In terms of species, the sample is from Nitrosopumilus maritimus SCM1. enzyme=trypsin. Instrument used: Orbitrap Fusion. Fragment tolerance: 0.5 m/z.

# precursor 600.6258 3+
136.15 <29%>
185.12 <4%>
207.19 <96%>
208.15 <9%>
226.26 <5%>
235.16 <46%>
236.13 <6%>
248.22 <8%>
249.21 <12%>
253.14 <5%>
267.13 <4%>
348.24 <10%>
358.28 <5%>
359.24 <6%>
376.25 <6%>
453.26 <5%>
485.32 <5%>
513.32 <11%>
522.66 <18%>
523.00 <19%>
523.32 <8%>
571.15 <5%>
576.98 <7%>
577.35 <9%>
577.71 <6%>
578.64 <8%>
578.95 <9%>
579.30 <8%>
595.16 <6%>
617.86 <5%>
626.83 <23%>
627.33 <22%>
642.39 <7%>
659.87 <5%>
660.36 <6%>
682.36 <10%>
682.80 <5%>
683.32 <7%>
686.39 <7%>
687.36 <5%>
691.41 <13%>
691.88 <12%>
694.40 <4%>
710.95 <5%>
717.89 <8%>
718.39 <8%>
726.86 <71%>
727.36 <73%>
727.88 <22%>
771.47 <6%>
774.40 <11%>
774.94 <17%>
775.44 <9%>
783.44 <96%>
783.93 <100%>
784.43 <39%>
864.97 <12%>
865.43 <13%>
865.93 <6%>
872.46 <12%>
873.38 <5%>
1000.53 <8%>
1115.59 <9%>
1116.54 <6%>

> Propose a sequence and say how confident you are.
* AYIAEHDKTEEHQTK [99%]

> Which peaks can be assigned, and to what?
imm(Y) = 136.15, a2 = 207.19, b2 = 235.16, y2 = 248.22, b3 = 348.24, y3-H2O = 358.28, y3-NH3 = 359.24, y3 = 376.25, y4 = 513.32, y13+++ = 523.00, y14+++ = 577.35, y10-H2O++ = 617.86, y10++ = 626.83, y5 = 642.39, y11-H2O++ = 682.36, y11++ = 691.41, y12-H2O++ = 717.89, y12++ = 726.86, y6 = 771.47, y13-H2O++ = 774.40, y13++ = 783.44, y14++ = 864.97, y7 = 872.46, y7 M+1 = 873.38, y8 = 1000.53, y9 = 1115.59, y9 M+1 = 1116.54